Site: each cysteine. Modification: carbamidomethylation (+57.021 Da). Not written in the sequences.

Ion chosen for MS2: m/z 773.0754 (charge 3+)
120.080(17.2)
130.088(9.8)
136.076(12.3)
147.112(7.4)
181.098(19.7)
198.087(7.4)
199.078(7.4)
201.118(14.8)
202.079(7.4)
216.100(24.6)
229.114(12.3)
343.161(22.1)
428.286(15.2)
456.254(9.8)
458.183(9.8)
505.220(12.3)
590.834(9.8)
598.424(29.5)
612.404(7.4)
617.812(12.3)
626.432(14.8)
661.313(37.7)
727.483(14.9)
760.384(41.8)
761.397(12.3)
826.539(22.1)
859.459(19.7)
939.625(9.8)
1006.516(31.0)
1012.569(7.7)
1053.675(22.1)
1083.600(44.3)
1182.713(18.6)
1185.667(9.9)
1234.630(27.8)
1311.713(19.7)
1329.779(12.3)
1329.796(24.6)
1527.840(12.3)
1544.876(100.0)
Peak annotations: 147.11 y1, 505.22 y4, 661.31 y6, 760.38 y7, 859.46 y8, 1006.52 y9, 1234.63 y11, 617.81 y11(2+), 626.43 b6, 1012.57 b10, 1083.60 b11, 590.83 b12(2+), 1311.71 b13, 130.09 y1-NH3, 343.16 internal-VNE, 120.08 Imm-F
Shortlist: {"KVIITAPSSDAPMFVVGVNEDK": "probable, 90%"}
Modified residues: none | Elemental formula: C103H169N25O33S | Calculated monoisotopic mass: 2316.2035 Da | Precursor error: +0.4 ppm | Intensity explained: 43% | Precursor neutral mass: 2316.204 Da | Residues whose order the peaks leave open: K1-A6, P7-D10, G17-V18, N19-D21
Likely interfering peptide: SQFENLVEPLIKK, 2+, precursor 772.94. Ions: 216.10 b2, 826.54 y7, 939.63 y8, 1053.68 y9, 1182.71 y10, 1329.78 y11

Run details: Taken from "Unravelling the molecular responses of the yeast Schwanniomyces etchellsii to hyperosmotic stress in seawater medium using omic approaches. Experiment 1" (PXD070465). Conditions of this sample: organism: Schwanniomyces etchellsii; strain: CECT 11406; material: yeast cells. Proteolytic enzyme: trypsin. Measured on TripleTOF 6600+.